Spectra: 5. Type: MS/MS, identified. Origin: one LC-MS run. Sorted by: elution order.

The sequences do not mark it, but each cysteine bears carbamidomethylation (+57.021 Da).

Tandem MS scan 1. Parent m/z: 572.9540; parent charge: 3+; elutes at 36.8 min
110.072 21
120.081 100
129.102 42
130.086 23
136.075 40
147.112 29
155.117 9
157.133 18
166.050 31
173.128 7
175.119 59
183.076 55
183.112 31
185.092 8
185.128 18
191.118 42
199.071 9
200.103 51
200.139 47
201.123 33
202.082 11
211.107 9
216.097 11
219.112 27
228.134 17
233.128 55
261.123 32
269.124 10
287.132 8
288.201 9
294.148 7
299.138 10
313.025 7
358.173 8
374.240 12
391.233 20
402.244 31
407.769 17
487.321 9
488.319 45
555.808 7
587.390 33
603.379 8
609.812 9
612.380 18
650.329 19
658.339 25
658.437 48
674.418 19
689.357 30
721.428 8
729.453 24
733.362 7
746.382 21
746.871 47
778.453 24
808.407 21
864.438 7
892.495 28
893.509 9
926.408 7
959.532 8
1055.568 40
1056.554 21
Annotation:
m/z 110.072: Imm-H
m/z 129.102: y1-H2O
m/z 130.086: y1-NH3
m/z 136.075: Imm-Y
m/z 147.112: y1
m/z 183.076: b2-NH3
m/z 200.103: b2
m/z 269.124: b3-H2O
m/z 287.132: b3
m/z 374.240: y3
m/z 487.321: y4
m/z 609.812: y10++
m/z 658.339: y11++
m/z 721.428: y6
m/z 778.453: y7
m/z 892.495: y8
m/z 1055.568: y9
Proposed sequence: AQSNPYYNGPHLNLK via the M+1 peak
Conf.: highly likely
Runners-up: none close
Monoisotopic mass: 1714.8427 Da
From protein: LIM domain only protein 7 (LMO7, Q8WWI1)
Measured neutral mass: 1715.840 Da (M+1 peak)
Stretches of unproven order: A1-Q2, P10-H11, N13-L14

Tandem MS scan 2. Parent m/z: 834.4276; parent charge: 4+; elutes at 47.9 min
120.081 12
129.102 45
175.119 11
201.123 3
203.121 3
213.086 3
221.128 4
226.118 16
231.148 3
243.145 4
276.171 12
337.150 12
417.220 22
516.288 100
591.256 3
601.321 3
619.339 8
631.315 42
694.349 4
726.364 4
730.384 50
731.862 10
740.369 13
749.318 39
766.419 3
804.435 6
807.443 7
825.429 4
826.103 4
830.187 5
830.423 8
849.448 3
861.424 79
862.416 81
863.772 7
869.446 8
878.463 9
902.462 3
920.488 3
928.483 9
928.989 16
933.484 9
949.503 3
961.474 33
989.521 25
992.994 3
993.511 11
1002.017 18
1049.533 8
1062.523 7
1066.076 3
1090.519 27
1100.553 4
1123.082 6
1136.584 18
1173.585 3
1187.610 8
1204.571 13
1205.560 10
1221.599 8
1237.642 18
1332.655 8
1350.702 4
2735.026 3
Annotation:
m/z 120.081: Imm-F
m/z 175.119: y1
m/z 243.145: internal NK
m/z 276.171: internal KF
m/z 417.220: y4
m/z 516.288: y5
m/z 591.256: b5
m/z 619.339: y16+++
m/z 631.315: y6
m/z 730.384: y7
m/z 731.862: b13-NH3++
m/z 740.369: b13++
m/z 749.318: b7
m/z 804.435: y14++
m/z 825.429: b21+++
m/z 861.424: y8
m/z 862.416: b8
m/z 869.446: y15-NH3++
m/z 928.483: b16++
m/z 928.989: b16++ isotope
m/z 933.484: a9
m/z 961.474: b9
m/z 989.521: y9
m/z 992.994: b17++
m/z 993.511: y17-NH3++
m/z 1002.017: y17++
m/z 1049.533: b18++
m/z 1062.523: a10
m/z 1066.076: y18++
m/z 1090.519: b10
m/z 1123.082: y19++
m/z 1136.584: y10
m/z 1173.585: b20++
m/z 1187.610: y20++
m/z 1204.571: b11
m/z 1237.642: y11
m/z 1332.655: b12
m/z 1350.702: y12
Proposed sequence: SRDMTTGIVENKFTFKELTFKMVDVGGQR
Conf.: almost certain
Runners-up: none close
Monoisotopic mass: 3333.6850 Da
Precursor mass error: -1.1 ppm
From protein: Guanine nucleotide-binding protein G(z) subunit alpha (GNAZ, P19086)
Measured neutral mass: 3333.681 Da
Stretches of unproven order: S1-T5, T6-G7, T14-F15, G26-Q28

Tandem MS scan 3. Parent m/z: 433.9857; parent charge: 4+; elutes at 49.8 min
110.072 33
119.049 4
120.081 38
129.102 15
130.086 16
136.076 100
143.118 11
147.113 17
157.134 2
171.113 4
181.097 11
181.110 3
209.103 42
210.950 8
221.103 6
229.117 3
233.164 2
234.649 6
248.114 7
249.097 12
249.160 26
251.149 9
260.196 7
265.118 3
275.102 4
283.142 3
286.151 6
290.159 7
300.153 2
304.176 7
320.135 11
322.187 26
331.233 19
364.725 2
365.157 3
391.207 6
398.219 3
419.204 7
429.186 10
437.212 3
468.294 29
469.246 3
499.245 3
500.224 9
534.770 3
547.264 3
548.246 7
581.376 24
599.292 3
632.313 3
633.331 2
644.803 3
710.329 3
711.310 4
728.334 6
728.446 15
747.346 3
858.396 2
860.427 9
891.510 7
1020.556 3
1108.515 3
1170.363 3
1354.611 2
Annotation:
m/z 110.072: Imm-H
m/z 120.081: Imm-F
m/z 129.102: y1-H2O
m/z 130.086: y1-NH3
m/z 136.076: Imm-Y
m/z 143.118: internal AV-CO
m/z 147.113: y1
m/z 171.113: internal AV
m/z 181.110: internal HA-CO
m/z 209.103: internal HA
m/z 229.117: internal VE
m/z 234.649: y4++
m/z 249.160: a2
m/z 251.149: internal LH
m/z 260.196: y2
m/z 300.153: internal AVE
m/z 322.187: internal LHA
m/z 331.233: y3
m/z 364.725: y6++
m/z 398.219: internal FLH
m/z 429.186: internal YQH
m/z 437.212: internal HAVE
m/z 468.294: y4
m/z 500.224: internal YQHA
m/z 581.376: y5
m/z 728.446: y6
m/z 891.510: y7
m/z 1020.556: y8
Proposed sequence: LYQHAVEYFLHAIK via the M+1 peak
Conf.: highly likely
Runners-up: none close
Monoisotopic mass: 1730.9144 Da
From protein: Vacuolar protein sorting-associated protein 4A (VPS4A, Q9UN37)
Measured neutral mass: 1731.914 Da (M+1 peak)
Stretches of unproven order: L1-V6

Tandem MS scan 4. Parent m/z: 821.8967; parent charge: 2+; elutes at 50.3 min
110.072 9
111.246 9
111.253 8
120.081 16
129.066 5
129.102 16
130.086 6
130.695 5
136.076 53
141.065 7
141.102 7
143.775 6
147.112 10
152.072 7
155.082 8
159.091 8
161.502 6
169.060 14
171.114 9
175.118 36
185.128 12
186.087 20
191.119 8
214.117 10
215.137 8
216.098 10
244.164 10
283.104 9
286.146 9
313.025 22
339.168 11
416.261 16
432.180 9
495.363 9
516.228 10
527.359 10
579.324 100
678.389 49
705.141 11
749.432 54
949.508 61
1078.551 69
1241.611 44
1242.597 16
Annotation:
m/z 136.076: Imm-Y
m/z 169.060: b2-NH3
m/z 171.114: internal AV
m/z 175.118: y1
m/z 186.087: b2
m/z 216.098: internal NT
m/z 283.104: b3-NH3
m/z 416.261: y3
m/z 579.324: y4
m/z 678.389: y5
m/z 749.432: y6
m/z 949.508: y8
m/z 1078.551: y9
m/z 1241.611: y10
Proposed sequence: GQNTYEEAAVYIQR via the M+1 peak
Conf.: highly likely
Runners-up: none close
Monoisotopic mass: 1640.7794 Da
From protein: Guanine nucleotide-binding protein G(z) subunit alpha (GNAZ, P19086)
Measured neutral mass: 1641.779 Da (M+1 peak)
Stretches of unproven order: G1-Q2, N3-T4, E7-A8, I12-Q13

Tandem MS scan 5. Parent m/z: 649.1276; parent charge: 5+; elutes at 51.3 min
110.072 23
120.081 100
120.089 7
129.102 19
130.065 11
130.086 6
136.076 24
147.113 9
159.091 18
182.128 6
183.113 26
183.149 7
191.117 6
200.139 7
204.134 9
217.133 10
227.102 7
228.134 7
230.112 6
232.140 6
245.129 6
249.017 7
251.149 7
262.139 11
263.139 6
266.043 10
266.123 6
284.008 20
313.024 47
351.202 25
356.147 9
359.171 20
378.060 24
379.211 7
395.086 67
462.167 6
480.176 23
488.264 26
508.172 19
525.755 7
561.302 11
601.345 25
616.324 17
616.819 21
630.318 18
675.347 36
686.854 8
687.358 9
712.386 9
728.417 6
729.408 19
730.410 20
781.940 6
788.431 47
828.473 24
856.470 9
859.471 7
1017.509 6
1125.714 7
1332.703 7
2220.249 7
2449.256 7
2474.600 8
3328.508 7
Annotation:
m/z 110.072: Imm-H
m/z 120.081: Imm-F
m/z 129.102: y1-H2O
m/z 130.086: y1-NH3
m/z 147.113: y1
m/z 159.091: Imm-W
m/z 200.139: a2
m/z 204.134: y2
m/z 228.134: b2
m/z 351.202: y3
m/z 359.171: internal PFN
m/z 379.211: internal IHQ
m/z 488.264: y4
m/z 601.345: y5
m/z 630.318: b11-H2O++
m/z 686.854: b12-H2O++
m/z 687.358: b12-NH3++
m/z 729.408: y6
m/z 730.410: y6 isotope
m/z 828.473: y7
Proposed sequence: QVFGQTTIHQHIPFNWDSEFVQLHFGK via the M+1 peak
Conf.: highly likely
Runners-up: none close
Monoisotopic mass: 3239.5941 Da
From protein: Electrogenic aspartate/glutamate antiporter SLC25A13, mitochondrial (SLC25A13, Q9UJS0)
Measured neutral mass: 3240.602 Da (M+1 peak)
Stretches of unproven order: Q1-V2, F3-F20

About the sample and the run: The material is from Homo sapiens. Digest: trypsin. Peptide fragmentation: HCD.